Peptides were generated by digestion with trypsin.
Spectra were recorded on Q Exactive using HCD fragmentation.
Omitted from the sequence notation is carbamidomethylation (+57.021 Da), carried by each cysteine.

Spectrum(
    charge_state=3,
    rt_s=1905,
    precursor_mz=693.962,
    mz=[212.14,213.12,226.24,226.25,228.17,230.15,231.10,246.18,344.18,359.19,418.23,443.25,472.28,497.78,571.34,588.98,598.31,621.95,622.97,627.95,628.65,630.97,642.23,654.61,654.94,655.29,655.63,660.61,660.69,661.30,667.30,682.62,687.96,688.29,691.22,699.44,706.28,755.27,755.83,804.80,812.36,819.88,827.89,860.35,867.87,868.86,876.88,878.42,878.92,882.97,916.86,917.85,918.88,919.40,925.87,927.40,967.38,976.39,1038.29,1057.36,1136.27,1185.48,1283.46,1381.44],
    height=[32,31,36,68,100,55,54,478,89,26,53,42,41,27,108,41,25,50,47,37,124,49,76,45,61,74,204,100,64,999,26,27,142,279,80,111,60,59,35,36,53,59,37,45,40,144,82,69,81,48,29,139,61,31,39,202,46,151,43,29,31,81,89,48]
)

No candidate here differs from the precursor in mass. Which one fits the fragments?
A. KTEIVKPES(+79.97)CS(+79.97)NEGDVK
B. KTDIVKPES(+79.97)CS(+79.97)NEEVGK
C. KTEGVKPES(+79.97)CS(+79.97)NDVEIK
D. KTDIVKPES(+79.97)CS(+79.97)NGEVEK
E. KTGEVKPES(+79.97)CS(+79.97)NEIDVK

Final answer: A, KTEIVKPES(+79.97)CS(+79.97)NEGDVK. The b and y ion matches total 15 for A, 4 for B, 5 for C, 4 for D and 8 for E.

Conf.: 99%
Assignments: 212.14 b2-18, 213.12 b2-17, 228.17 y2-18, 230.15 b2, 231.10 int. TE, 246.18 y2, 344.18 y3-17, 359.19 b3, 418.23 y4, 443.25 int. TEIV, 472.28 b4, 497.78 b9-98^2, 571.34 b5, 642.23 y11-98^2, 687.96 precursor-18^3, 688.29 precursor-17^3, 691.22 y11^2, 699.44 b6, 706.28 y12-98^2, 755.27 y12^2, 804.80 y13^2, 812.36 y14-98^2, 868.86 b15-98^2, 876.88 y15-98^2, 916.86 y15-18^2, 917.85 b15^2, 925.87 y15^2, 927.40 y16-98^2, 967.38 b16^2, 976.39 y16^2, 1057.36 y9-98, 1283.46 y11-98, 1381.44 y11